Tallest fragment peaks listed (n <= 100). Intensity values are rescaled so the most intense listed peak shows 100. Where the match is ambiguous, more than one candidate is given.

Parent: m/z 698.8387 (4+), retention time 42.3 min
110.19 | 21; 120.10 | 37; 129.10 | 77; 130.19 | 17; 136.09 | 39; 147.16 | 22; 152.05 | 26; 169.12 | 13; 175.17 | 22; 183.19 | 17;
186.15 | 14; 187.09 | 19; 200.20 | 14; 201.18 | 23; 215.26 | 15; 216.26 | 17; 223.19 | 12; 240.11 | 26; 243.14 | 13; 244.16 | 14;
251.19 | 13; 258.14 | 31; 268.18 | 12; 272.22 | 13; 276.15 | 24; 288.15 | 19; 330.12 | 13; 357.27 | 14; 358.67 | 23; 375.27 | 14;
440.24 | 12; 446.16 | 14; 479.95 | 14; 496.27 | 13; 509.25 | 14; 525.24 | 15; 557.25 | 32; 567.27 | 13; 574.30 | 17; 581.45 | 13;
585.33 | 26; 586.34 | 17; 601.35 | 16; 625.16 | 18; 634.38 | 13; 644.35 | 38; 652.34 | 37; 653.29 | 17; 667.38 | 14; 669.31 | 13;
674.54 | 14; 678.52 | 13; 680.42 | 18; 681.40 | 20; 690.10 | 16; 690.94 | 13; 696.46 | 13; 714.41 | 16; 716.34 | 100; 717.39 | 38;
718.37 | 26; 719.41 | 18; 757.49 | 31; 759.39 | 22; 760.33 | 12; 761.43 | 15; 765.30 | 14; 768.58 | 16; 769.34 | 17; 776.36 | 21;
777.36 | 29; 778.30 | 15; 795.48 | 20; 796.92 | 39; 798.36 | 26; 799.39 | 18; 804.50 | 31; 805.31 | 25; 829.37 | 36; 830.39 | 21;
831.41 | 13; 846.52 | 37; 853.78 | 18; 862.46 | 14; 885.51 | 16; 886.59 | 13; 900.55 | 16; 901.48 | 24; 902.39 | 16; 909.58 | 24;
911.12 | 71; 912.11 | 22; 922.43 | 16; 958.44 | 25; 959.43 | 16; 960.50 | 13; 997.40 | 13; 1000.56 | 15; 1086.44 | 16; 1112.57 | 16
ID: M[Oxidation]RPSLDIEQVATGEHW[Trp->Kynurenin]YGQQAVEK
Certainty: 90%
PTMs: oxidation on M1 and oxidation to kynurenine on W16; Intensity explained: 35%; Cleavages seen: 15 of 23; Protein: Probable protease SohB (sohB, P0AG14); Species: Escherichia coli; Observed mass: 2791.326 Da; Order not shown by the fragments: M1-P3, S4-L5, A11-H15, G18-Q19
Peak labels: H immonium at 110.19 | a1 at 120.10 | y1-H2O at 129.10 | Y immonium at 136.09 | y1 at 147.16 | b3^2 at 201.18 | y2 at 276.15 | b6^2 at 358.67 | y3 at 375.27 | y4 at 446.16 | b8^2 at 479.95 | y5-NH3 or y9^2 at 557.25 | y5 at 574.30 | b5 at 601.35 | b6 at 716.34 | b6+i at 717.39 | y7 at 759.39 | y7+i at 760.33 | y13^2 or y20^3 at 769.34 | y14^2 at 804.50 | b7 at 829.37 | b7+i at 830.39 | y8 at 922.43 | b8 at 958.44 | b8+i at 959.43 | b9 at 1086.44 | y9 at 1112.57

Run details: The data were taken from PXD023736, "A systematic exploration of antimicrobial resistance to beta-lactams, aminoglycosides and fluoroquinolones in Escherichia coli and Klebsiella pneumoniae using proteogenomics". Material from Escherichia coli was analysed. Overnight Mueller-Hinton II broth cultures pelleted; lysis in deoxycholate buffer with heat and sonication, reduction, alkylation, acetone precipitation, trypsin digestion; nano-LC C18 90-min gradient, Orbitrap Fusion Lumos DDA, HCD with ion trap MS/MS. The sample: material: cell pellet; medium: Mueller-Hinton II broth; time: overnight culture. Digested with trypsin. Instrument and fragmentation method: Orbitrap Fusion Lumos, HCD. The fragment scans are low resolution (about ±0.5 m/z).